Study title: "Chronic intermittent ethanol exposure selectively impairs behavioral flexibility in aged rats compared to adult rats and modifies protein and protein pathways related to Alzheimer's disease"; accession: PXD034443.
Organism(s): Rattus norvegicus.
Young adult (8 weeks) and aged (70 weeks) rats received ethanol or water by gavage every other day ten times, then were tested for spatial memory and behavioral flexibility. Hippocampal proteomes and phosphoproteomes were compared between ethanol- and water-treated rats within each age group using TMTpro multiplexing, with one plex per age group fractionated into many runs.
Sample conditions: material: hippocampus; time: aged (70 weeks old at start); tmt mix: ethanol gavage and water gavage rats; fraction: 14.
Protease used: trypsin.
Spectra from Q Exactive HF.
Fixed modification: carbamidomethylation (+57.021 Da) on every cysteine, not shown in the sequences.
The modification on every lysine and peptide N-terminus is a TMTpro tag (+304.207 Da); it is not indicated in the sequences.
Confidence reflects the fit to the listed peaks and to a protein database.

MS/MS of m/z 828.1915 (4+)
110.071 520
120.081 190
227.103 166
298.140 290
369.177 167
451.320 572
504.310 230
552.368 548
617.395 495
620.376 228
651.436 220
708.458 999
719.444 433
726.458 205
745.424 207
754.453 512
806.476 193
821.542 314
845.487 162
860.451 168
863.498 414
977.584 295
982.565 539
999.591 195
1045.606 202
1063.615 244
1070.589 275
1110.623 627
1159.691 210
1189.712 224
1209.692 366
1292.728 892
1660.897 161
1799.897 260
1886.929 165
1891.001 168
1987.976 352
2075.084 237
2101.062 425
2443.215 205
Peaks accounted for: no ion series assigned
Leading candidate: not identified